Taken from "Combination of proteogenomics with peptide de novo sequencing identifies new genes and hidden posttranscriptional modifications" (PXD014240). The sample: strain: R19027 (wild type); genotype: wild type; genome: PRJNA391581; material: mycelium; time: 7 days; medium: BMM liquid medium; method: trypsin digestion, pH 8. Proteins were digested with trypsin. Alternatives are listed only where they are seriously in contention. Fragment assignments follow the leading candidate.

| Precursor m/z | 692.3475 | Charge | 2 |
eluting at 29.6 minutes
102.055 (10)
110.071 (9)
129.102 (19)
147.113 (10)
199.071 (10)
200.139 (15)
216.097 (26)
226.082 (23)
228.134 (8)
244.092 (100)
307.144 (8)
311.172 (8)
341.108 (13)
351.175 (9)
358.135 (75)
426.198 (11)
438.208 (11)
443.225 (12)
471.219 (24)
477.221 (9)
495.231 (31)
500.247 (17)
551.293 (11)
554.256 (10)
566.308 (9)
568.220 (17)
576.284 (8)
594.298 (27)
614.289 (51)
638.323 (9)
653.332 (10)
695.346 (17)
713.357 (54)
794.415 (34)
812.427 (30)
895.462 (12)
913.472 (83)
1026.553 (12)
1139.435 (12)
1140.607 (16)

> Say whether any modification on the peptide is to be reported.
No.

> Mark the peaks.
ion	m/z
y(1)-H2O	102.06
imm. H	110.07
internal NI-CO	200.14
a(2)	216.10
b(2)-H2O	226.08
internal NI	228.13
b(2)	244.09
b(3)-NH3	341.11
internal VGGH	351.18
b(3)	358.14
a(4)	443.23
b(4)	471.22
y(5)	500.25
b(5)-H2O	554.26
y(7)	614.29
y(8)-H2O	695.35
y(8)	713.36
y(9)-H2O	794.42
y(9)	812.43
y(10)-H2O	895.46
y(10)	913.47
y(11)	1026.55
y(12)	1140.61

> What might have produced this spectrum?
NENITVVGGHSGVT (confidence 0.99)

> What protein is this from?
Malate dehydrogenase (SMACR_08400, A0A8S8ZBS2), residues 186 to 199.

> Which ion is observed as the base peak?
m/z 244.092 is assigned as b(2), that is, the first 2 residues (NE), charge 1+.

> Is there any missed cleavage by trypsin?
None present.